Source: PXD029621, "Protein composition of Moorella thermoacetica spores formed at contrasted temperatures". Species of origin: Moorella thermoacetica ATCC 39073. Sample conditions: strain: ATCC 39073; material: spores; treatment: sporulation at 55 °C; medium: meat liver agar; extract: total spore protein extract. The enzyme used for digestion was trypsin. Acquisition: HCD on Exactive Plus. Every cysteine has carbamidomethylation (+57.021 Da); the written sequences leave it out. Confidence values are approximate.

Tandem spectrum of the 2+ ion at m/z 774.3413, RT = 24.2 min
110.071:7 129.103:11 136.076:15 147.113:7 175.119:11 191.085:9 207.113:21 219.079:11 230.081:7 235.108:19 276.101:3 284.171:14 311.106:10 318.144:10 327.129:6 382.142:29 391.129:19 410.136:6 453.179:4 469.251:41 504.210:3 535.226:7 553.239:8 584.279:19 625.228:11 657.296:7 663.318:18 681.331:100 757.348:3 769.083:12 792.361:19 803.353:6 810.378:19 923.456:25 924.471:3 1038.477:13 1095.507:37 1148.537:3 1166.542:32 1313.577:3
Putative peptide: AYM(ox)AGDIEPN(deam)GGAHK - 0.99
Elemental formula: C65H98N18O24S
Error: -2.7 ppm
Share of listed intensity explained: 88%
Neutral mass: 1546.668 Da
Order taken from the database: A1-Y2, G11-A13
Peak labels: 110.071 -> immonium H, 129.103 -> y1-H2O, 136.076 -> immonium Y, 147.113 -> y1, 191.085 -> int. M(ox)A-CO, 207.113 -> a2, 219.079 -> int. M(ox)A, 235.108 -> b2, 276.101 -> int. M(ox)AG, 284.171 -> y2, 311.106 -> int. YM(ox), 318.144 -> b3-CH4SO, 327.129 -> int. PN(deam)GG, 382.142 -> b3, 391.129 -> int. M(ox)AGD, 453.179 -> b4, 469.251 -> y5, 535.226 -> int. PN(deam)GGAH, 584.279 -> y6, 625.228 -> b6, 657.296 -> y13 2+, 681.331 -> y7, 792.361 -> y8-H2O, 803.353 -> b8-CH4SO, 810.378 -> y8, 923.456 -> y9, 1038.477 -> y10, 1095.507 -> y11, 1148.537 -> y12-H2O, 1166.542 -> y12, 1313.577 -> y13